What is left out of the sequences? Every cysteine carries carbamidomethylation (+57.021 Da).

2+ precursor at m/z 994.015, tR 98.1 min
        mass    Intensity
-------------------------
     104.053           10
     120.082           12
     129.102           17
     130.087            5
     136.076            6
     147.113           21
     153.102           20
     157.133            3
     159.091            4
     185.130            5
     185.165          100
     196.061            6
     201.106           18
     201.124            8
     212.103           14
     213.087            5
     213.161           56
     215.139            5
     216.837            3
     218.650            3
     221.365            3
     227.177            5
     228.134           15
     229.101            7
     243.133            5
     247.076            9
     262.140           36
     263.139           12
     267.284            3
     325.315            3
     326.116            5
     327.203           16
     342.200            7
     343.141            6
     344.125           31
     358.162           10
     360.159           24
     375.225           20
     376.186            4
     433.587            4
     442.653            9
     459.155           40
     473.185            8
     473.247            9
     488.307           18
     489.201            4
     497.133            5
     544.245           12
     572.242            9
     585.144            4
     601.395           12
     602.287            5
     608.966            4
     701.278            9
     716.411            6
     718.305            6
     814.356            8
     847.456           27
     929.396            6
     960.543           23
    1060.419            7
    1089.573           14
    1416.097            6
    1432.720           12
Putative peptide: VINPMDDIEIMDLLLDK, 99%
PTMs: none
Formula: C87H147N19O29S2
Bond coverage: 12 of 16
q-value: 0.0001
Protein: Transcription termination factor Rho (rho, A0AA87NL78)
Residues: 509-525
Precursor neutral mass: 1986.015 Da
Explained peaks: M immonium 104.053, y1-H2O 129.102, y1-NH3 130.087, y1 147.113, a2 185.165, int. PM-CO 201.106, int. NP 212.103, b2 213.161, int. IE-CO 215.139, int. LL 227.177, int. IN 228.134, int. PM 229.101, int. IE 243.133, int. MD 247.076, y2 262.140, b3 327.203, int. DLL 342.200, int. NPM 343.141, int. PMD 344.125, int. DIE 358.162, int. IMD 360.159, y3 375.225, int. PMDD 459.155, int. DDIE 473.185, y4 488.307, int. EIMD 489.201, int. PMDDI 572.242, y5 601.395, int. PMDDIE 701.278, y6 716.411, y7 847.456, y8 960.543, y9 1089.573, y12 1432.720

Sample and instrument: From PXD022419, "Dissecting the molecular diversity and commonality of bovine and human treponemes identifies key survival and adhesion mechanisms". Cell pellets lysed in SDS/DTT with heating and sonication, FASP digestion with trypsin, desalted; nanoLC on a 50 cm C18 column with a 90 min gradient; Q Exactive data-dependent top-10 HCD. Experimental condition: organism: Treponema sp. T19; material: cell pellet. Digested with trypsin. Instrument = Q Exactive.